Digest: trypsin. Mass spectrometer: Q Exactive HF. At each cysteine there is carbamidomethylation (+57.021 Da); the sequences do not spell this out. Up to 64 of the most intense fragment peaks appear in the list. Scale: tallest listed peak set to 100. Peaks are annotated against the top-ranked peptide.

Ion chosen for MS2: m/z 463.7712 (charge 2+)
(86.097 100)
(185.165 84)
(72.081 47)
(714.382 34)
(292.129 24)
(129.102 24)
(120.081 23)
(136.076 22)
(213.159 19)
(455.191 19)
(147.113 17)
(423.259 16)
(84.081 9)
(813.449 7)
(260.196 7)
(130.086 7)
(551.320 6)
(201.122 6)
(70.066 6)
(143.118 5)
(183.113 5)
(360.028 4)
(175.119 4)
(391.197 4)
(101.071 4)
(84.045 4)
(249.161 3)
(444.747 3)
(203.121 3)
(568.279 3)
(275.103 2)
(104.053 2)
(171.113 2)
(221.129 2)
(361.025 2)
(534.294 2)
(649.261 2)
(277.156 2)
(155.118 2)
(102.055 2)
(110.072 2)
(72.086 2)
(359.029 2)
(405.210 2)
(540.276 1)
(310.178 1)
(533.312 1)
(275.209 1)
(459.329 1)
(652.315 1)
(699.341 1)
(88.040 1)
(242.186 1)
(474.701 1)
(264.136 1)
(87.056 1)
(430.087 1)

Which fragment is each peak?
72.081 immonium V; 84.045 immonium Q-NH3; 84.081 immonium K-NH3; 86.097 immonium L/I; 101.071 immonium Q; 129.102 y_1-H2O; 130.086 y_1-NH3; 136.076 immonium Y; 147.113 y_1; 185.165 a_2; 213.159 b_2; 242.186 y_2-H2O; 249.161 int. YL-CO; 260.196 y_2; 264.136 int. YQ-CO; 277.156 int. YL; 292.129 int. YQ; 391.197 int. VYQ; 405.210 int. QYL; 423.259 y_3; 455.191 int. YQY; 533.312 y_4-H2O; 534.294 y_4-NH3; 551.320 y_4; 568.279 int. YQYL; 714.382 y_5; 813.449 y_6

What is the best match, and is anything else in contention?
{"LVYQYLK": "near certain, 99%"}

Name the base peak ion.
m/z 86.097 = immonium L/I; the immonium ion of leucine or isoleucine.

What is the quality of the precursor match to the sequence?
With a calculated m/z of 463.7709, the error comes to +0.6 ppm.

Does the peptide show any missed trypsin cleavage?
No, none.